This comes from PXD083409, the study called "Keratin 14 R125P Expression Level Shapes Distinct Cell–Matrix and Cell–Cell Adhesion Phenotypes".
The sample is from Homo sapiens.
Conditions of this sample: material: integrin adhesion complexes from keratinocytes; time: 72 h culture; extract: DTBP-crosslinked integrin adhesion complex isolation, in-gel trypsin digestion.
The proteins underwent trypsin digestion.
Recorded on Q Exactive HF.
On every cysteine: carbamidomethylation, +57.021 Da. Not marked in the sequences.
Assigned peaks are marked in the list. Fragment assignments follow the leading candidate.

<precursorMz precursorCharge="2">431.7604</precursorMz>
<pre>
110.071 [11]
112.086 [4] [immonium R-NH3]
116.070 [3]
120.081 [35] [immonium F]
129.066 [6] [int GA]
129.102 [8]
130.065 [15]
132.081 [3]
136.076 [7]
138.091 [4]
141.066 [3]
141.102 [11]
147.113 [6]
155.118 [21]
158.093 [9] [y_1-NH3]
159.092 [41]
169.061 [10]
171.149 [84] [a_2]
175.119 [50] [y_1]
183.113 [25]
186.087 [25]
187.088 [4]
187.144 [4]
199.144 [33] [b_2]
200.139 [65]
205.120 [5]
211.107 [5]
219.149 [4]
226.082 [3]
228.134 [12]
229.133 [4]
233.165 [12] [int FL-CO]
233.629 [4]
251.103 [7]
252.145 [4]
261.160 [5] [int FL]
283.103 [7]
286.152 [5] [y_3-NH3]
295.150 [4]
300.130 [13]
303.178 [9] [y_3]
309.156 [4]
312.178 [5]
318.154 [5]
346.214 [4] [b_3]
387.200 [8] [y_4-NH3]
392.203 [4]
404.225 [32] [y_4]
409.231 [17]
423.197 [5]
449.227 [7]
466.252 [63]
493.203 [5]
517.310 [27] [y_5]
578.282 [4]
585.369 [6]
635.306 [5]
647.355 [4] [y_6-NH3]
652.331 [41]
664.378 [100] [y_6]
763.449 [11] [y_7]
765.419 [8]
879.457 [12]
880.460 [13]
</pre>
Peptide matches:
  VVFLTGAR, 99%
Monoisotopic mass: 861.5072 Da; Precursor error: -1.1 ppm; Organism: Homo sapiens